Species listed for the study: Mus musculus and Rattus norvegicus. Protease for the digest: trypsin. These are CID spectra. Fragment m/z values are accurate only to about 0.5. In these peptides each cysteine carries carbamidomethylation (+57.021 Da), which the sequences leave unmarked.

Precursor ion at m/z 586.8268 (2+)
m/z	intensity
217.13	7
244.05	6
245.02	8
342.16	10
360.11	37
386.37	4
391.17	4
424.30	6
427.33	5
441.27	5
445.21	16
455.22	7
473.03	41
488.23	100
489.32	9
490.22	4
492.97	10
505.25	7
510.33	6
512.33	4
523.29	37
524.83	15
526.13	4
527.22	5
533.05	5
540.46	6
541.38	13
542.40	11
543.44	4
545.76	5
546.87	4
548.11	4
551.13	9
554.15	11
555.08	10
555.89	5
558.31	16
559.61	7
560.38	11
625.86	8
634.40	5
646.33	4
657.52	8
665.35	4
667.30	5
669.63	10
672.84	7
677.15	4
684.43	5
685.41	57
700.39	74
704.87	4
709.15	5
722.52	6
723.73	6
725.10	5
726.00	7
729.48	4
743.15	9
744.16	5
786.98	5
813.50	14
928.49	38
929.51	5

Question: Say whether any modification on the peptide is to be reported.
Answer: Yes. Reportable: oxidation on M8.

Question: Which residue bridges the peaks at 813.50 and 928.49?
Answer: The gap equals 114.99 and corresponds to aspartate (D), which has a residue mass of 115.03.

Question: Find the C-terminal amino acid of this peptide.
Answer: Lysine (K)

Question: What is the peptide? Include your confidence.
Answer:
#1 MLDLLVPM[+15.9949]PK: 0.99

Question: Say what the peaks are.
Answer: 244.05 is y2+ +PK; 391.17 is y3+ +M[+15.9949]; 488.23 is y4+ +P; 700.39 is y6+ +LV; 813.50 is y7+ +L; 928.49 is y8+ +D; 245.02 is b2+ +ML; 360.11 is b3+ +D; 473.03 is b4+ +L; 685.41 is b6+ +LV; 342.16 is b3-H2O+; 455.22 is b4-H2O+; 667.30 is b6-H2O+; 217.13 is a2+; 445.21 is a4+; 558.31 is a5+; 489.32 is y4+ isotope

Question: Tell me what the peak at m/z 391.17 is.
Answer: m/z 391.17 represents y3+, namely the last 3 residues (MPK), charge 1+.

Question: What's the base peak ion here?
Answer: The signal at m/z 488.23 is annotated y4+: the last 4 residues (PMPK), charge 1+.

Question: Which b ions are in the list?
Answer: b2, b3, b4 and b6.

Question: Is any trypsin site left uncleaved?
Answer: No missed cleavages.